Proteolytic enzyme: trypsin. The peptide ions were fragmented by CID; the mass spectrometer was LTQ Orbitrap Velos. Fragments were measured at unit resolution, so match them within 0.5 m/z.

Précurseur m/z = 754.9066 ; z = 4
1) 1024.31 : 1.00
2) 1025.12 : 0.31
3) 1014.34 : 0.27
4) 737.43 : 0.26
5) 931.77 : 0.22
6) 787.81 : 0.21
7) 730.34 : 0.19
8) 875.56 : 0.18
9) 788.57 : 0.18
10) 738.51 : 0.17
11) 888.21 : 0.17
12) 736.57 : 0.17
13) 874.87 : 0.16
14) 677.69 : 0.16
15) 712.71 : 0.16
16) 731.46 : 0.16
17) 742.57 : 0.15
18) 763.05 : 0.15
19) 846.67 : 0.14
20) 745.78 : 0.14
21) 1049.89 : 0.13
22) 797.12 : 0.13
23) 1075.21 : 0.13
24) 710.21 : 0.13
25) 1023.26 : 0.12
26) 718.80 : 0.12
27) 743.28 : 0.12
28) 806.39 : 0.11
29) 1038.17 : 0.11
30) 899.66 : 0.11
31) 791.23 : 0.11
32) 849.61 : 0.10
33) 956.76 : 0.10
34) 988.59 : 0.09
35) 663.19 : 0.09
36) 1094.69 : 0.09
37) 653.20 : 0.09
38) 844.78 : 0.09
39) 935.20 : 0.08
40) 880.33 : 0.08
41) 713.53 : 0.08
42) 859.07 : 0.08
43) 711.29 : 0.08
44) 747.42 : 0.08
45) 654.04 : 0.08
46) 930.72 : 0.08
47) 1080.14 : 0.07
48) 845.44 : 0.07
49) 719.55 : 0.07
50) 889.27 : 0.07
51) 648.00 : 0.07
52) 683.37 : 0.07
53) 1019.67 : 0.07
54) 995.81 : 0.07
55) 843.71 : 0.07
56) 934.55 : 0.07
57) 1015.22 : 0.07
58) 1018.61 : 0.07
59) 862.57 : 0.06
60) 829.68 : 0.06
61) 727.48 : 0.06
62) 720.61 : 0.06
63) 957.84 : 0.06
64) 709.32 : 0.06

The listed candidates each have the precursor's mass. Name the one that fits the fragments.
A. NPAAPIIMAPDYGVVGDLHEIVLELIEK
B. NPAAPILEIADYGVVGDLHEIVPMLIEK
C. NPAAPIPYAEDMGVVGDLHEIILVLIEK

Pick B, NPAAPILEIADYGVVGDLHEIVPMLIEK. Tally of matched b and y ions: 6 for A, 16 for B and 4 for C.

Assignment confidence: 99%
What each peak is: 730.34 y6, 829.68 y7, 797.12 y14++, 846.67 y15++, 956.76 y17++, 1014.34 y18++, 1049.89 y19++, 806.39 b8, 1038.17 b20++, 1094.69 b21++